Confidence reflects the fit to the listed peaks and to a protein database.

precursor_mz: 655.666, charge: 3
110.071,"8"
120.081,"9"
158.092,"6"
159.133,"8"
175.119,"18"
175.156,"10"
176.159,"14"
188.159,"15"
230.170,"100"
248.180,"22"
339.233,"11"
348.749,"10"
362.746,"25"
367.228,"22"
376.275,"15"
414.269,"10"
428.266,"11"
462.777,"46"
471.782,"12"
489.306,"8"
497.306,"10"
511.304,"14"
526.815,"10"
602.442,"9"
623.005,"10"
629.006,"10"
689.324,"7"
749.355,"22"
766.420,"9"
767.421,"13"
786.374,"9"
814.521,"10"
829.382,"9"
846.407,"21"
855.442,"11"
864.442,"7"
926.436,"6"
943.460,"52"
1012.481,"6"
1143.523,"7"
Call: [TMT6plex]-HK[TMT6plex]MS[Phospho]PPPSGFGER (99%)
Mods: a TMT 6/10/11-plex tag on the N-terminus, a TMT 6/10/11-plex tag on K2 and phosphorylation on S4
Chemical formula: C78[13C]8H136N21[15N]2O25PS
Calculated monoisotopic mass: 1963.9745 Da
Bonds covered: 7 of 12
Protein's organism: Homo sapiens
Peak labels: 175.119: y1, 749.355: y7, 846.407: y8, 943.460: y9, 367.228: b1, 362.746: b2 2+, 428.266: b3 2+, 158.092: y1-NH3, 829.382: y8-NH3, 926.436: y9-NH3, 1012.481: y10-H3PO4, 1143.523: y11-H3PO4, 462.777: b4-H3PO4 2+, 511.304: b5-H3PO4 2+, 339.233: a1, 623.005: precursor-H3PO4 3+, 489.306: internal K[TMT6plex]M, 110.071: imm H, 120.081: imm F, 230.170: tag ion

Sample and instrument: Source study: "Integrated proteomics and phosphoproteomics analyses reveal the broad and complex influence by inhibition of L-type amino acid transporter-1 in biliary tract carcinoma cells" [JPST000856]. Derived from Homo sapiens. Cells treated with JPH203 for 1 day; proteins digested, TMT-labelled, phosphopeptides enriched by immobilized metal affinity chromatography (IMAC) or whole proteome analysed; fractionated; LC-MS/MS on Q Exactive with MS2-based TMT quantitation. Sample conditions: strain: KKU-213; material: biliary tract cancer cells; extract: IMAC phosphopeptide enrichment. Digestion of the proteins employed trypsin. Spectra from Q Exactive.